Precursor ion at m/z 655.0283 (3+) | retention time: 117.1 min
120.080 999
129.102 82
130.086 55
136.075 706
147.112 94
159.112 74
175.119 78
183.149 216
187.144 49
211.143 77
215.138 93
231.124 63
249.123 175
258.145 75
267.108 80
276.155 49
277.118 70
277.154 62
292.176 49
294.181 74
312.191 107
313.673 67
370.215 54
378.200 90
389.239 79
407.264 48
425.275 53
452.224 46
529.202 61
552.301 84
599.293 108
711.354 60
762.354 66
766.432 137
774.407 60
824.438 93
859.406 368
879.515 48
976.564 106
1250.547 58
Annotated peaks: 147.11 = y1 +K; 276.16 = y2 +E; 389.24 = y3 +L; 552.30 = y4 +Y; 766.43 = y6 +TL; 879.52 = y7 +I; 976.56 = y8 +P; 292.18 = b2 +(+26)-KH; 824.44 = b7; 129.10 = y1-18; 130.09 = y1-17; 258.15 = y2-18; 183.15 = int. PI-28; 187.14 = int. IT-28; 211.14 = int. PI; 215.14 = int. IT; 277.15 = int. LY; 294.18 = int. PIT-18; 312.19 = int. PIT; 378.20 = int. TLY; 425.28 = int. PITL; 120.08 = Imm-F; 136.08 = Imm-Y
Proposed peptides:
1) (+26)-KHSQFIGYPITLYLEK, probability 35%
2) (+26)-KHSQFLGYPITLYLEK, probability 35%
The sequence fits with Ile and with Leu.

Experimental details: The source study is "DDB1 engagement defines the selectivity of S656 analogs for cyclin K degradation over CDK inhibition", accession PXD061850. This one is from Homo sapiens. The study characterises S656, a molecular glue degrader that drives CRL4-dependent degradation of cyclin K, found in a phenotypic screen of primary acute myeloid leukemia specimens. Whole-proteome mass spectrometry compared OCI-AML5 cells treated for 5 hours with 8 µM S656 or DMSO vehicle in biological triplicate. The sample: strain: OCI-AML5; material: cells. The proteins underwent trypsin digestion. Instrument and fragmentation method: Q Exactive HF, HCD.